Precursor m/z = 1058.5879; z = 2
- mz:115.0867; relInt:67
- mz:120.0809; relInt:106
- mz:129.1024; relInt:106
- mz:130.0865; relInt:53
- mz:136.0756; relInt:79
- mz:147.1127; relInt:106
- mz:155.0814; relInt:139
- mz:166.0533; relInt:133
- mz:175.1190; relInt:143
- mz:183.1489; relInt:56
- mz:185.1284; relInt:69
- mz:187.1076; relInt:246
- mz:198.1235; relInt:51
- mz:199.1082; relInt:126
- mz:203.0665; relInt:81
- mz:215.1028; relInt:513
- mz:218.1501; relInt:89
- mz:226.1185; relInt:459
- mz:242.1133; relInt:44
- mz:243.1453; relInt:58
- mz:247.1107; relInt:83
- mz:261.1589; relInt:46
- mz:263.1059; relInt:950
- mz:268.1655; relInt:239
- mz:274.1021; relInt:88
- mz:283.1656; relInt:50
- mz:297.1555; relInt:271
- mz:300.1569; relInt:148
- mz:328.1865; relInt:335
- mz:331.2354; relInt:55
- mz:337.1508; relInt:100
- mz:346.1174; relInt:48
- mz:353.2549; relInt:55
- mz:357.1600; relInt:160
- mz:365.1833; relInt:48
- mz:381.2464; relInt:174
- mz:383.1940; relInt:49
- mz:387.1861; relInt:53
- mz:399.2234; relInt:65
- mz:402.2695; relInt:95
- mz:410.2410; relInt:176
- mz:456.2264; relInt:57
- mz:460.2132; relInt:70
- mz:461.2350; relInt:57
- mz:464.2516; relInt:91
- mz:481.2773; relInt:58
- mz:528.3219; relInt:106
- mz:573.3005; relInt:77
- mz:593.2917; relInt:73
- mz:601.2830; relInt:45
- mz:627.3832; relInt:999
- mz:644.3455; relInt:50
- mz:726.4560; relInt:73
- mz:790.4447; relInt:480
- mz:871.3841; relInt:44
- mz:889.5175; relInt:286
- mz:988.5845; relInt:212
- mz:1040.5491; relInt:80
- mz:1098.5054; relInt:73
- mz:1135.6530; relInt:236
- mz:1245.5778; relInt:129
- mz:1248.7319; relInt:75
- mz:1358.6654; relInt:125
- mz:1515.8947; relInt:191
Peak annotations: y(1) +K at 147.1127; y(2) +A at 218.1501; y(3) +I at 331.2354; y(4) +A at 402.2695; y(6) +PQ at 627.3832; y(7) +Y at 790.4447; y(8) +V at 889.5175; y(9) +V at 988.5845; y(10) +F at 1135.6530; y(11) +L at 1248.7319; y(14) +PGL at 1515.8947; b(2) +DV at 215.1028; b(3) +I at 328.1865; b(4) +A at 399.2234; b(6) +DS at 601.2830; y(1)-H2O at 129.1024; y(1)-NH3 at 130.0865; a(2) at 187.1076; internal-PG at 155.0814; internal-IA at 185.1284; internal-PQ-CO at 198.1235; internal-DS at 203.0665; internal-PQ at 226.1185; internal-SPG at 242.1133; internal-LF at 261.1589; internal-PGL at 268.1655; internal-ADS at 274.1021; internal-PQA at 297.1555; internal-IAD at 300.1569; internal-PGLL at 381.2464; internal-IADS at 387.1861; internal-PQAI at 410.2410; internal-YPQA at 460.2132; internal-PQAIA at 481.2773; internal-PGLLF at 528.3219; immonium F at 120.0809; immonium Y at 136.0756
Putative IDs: {"DVIADSPGLLFVVYPQAIAK": "99%"}
Mods: none | Precursor error: -0.2 ppm | Matched intensity: 69% | Stretches of unproven order: D1-V2, D5-S6, P7-L9, P15-Q16

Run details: The study covers Spodoptera frugiperda and Trichoplusia ni. Cleavage enzyme: trypsin. Charge deconvolution was applied to those fragments whose charge was readable.